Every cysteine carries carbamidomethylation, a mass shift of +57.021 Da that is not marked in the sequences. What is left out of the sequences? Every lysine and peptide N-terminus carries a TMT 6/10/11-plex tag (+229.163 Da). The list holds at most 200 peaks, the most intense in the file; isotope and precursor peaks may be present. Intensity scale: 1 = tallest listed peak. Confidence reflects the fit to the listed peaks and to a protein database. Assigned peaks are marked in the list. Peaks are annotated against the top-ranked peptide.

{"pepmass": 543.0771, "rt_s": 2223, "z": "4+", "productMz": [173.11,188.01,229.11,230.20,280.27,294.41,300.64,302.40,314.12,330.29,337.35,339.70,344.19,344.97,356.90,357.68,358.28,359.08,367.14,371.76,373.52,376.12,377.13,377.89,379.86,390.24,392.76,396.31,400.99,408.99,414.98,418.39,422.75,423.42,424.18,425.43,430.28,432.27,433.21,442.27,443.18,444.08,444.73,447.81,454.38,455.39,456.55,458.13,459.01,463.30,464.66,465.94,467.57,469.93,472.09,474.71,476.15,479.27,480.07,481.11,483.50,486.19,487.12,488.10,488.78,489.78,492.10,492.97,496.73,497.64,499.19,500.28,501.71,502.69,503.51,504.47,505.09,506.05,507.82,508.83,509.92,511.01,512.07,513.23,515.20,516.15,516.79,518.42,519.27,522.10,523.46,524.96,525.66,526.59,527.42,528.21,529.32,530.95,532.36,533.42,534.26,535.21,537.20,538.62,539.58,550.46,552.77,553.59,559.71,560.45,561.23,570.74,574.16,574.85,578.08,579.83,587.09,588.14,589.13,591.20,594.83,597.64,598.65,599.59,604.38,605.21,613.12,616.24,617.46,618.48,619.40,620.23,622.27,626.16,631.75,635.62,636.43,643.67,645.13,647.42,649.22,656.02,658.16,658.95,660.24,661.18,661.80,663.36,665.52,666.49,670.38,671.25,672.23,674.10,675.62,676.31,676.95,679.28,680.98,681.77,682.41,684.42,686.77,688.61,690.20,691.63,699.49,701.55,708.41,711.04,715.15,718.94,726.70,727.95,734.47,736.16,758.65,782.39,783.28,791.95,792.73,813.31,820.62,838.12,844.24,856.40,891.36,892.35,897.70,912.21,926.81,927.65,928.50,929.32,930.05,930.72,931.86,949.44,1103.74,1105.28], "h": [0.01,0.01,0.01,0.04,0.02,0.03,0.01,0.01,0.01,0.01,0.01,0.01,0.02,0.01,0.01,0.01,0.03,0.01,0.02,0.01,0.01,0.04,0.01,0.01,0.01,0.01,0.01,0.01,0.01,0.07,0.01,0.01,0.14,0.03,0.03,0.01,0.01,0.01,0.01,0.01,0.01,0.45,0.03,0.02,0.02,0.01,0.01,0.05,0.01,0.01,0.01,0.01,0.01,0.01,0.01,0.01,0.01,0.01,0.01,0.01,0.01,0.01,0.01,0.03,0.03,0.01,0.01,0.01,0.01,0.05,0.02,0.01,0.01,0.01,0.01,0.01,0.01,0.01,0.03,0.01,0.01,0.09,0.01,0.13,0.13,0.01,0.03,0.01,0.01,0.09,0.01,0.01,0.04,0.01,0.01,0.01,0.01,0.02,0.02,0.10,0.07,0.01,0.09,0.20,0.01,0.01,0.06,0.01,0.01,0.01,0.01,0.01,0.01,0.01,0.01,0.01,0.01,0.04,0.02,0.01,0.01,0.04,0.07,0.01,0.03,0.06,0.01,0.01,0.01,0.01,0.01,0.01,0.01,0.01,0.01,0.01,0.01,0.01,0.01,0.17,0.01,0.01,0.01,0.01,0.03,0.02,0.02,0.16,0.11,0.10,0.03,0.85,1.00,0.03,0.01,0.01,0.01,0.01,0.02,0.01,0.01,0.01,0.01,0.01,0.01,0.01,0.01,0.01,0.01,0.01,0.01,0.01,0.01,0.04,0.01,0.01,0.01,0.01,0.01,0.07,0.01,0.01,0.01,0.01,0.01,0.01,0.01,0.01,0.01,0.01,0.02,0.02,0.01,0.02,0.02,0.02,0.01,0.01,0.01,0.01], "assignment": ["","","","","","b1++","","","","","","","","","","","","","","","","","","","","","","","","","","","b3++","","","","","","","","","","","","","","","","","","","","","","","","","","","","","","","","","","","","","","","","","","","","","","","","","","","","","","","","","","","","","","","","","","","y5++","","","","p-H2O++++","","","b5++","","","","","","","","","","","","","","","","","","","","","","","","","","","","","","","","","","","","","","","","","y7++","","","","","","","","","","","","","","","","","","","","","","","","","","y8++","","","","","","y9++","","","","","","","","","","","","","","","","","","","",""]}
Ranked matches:
1. KQEMEAFNKK [0.99]
PTMs: only the fixed ones
Theoretical neutral mass: 2168.2799 Da
Precursor mass error: -0.3 ppm
Explained intensity: 13%
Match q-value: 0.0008
Protein's organism: Mus musculus
Stretches of unproven order: M4-E5, A6-K10

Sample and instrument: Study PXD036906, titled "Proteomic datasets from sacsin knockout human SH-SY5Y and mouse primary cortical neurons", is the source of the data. This one is from Mus musculus. Proteins were subjected to digestion with trypsin. Which fragmentation method? CID. Low-resolution MS/MS; allow 0.5 m/z on fragment masses.